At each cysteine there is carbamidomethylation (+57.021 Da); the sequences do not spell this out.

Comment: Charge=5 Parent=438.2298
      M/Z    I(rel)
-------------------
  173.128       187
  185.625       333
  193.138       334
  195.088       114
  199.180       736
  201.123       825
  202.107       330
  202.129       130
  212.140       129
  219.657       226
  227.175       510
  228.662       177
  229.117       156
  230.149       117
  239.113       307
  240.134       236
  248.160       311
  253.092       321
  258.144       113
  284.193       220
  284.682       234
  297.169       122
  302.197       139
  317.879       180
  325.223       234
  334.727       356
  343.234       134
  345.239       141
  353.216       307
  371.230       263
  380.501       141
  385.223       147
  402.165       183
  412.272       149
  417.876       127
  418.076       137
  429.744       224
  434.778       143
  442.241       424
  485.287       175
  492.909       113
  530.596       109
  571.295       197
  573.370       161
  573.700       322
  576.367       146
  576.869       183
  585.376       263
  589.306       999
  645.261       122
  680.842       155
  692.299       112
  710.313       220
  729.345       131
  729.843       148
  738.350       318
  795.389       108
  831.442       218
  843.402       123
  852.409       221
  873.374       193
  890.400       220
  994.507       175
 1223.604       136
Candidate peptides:
#1 LLGSIDIDHTQYK(gg)FGHTK	0.99
Modifications: a diglycine remnant of ubiquitin on K13 | Molecular formula: C98H151N27O30 | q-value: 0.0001 | Neutral mass: 2186.113 Da
What each peak is: 199.180 = a2; 227.175 = b2; 230.149 = y2-H2O; 240.134 = internal LGS-H2O; 248.160 = y2; 258.144 = internal LGS; 284.193 = b3; 343.234 = a4; 353.216 = b4-H2O; 371.230 = b4; 385.223 = y3; 442.241 = y4; 571.295 = y5-H2O; 589.306 = y5; 680.842 = y10^2+; 729.345 = y11-H2O^2+; 729.843 = y11-NH3^2+; 738.350 = y11^2+; 831.442 = y6; 843.402 = y13-H2O^2+; 852.409 = y13^2+; 994.507 = y7; 1223.604 = y9

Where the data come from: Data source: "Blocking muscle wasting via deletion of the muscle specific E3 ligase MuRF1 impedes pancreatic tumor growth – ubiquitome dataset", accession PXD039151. Taxonomy: Mus musculus. Conditions of this sample: material: tibialis anterior muscle (pooled); extract: diGly (K-ε-GG) ubiquitin remnant peptide enrichment. Proteolytic enzyme: trypsin. Run on Orbitrap Fusion Lumos, fragmented with HCD.